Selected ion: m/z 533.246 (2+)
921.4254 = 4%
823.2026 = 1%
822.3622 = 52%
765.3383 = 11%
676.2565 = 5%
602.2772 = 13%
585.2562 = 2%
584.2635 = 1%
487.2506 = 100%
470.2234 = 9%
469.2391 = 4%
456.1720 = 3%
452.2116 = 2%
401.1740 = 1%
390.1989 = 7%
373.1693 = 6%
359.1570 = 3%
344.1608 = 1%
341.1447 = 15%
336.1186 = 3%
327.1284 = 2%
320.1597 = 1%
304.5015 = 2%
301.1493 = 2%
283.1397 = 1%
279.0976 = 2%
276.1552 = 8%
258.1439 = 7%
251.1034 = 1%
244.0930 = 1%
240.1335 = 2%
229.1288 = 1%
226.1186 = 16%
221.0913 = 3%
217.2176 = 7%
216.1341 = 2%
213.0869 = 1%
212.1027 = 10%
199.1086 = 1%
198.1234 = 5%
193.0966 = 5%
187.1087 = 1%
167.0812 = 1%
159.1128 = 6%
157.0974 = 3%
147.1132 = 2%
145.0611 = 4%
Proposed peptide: GSVGYDPNEK
P(correct): 99%
Theoretical neutral mass: 1064.4775 Da
Bond coverage: 8 of 9
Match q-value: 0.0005
Organism: Homo sapiens
Observed mass: 1064.477 Da
Order taken from the database: G1-S2
Explained peaks: y4 = 487.2506, y7 = 822.3622, b3-H2O = 226.1186, internal-PNE = 341.1447, y5 = 602.2772, y6 = 765.3383, internal-PN = 212.1027, y4-NH3 = 470.2234, y2 = 276.1552, y3 = 390.1989, y2-H2O = 258.1439, y3-NH3 = 373.1693, internal-SV-CO = 159.1128, internal-GY-CO = 193.0966, b2 = 145.0611, y4-H2O = 469.2391, y8 = 921.4254, internal-GYD = 336.1186, internal-DPNE = 456.1720, internal-VG = 157.0974, internal-GY = 221.0913, internal-YD = 279.0976, b4 = 301.1493, a3 = 216.1341, y1 = 147.1132, y8-H2O++ = 452.2116, y5-NH3 = 585.2562, internal-DPN = 327.1284, b4-H2O = 283.1397, internal-YD-CO = 251.1034, y5-H2O = 584.2635, internal-NE = 244.0930, internal-DP = 213.0869, internal-SV = 187.1087, internal-VGY = 320.1597

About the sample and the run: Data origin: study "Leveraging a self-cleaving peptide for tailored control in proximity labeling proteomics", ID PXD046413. Organism(s): Homo sapiens. Sample details: material: cells; extract: streptavidin pull-down of biotinylated proteins. The protease here was trypsin. What were the spectra measured on? Q Exactive HF. The peak lists were processed by MaxQuant, which moves fragments of known charge to their 1+ m/z.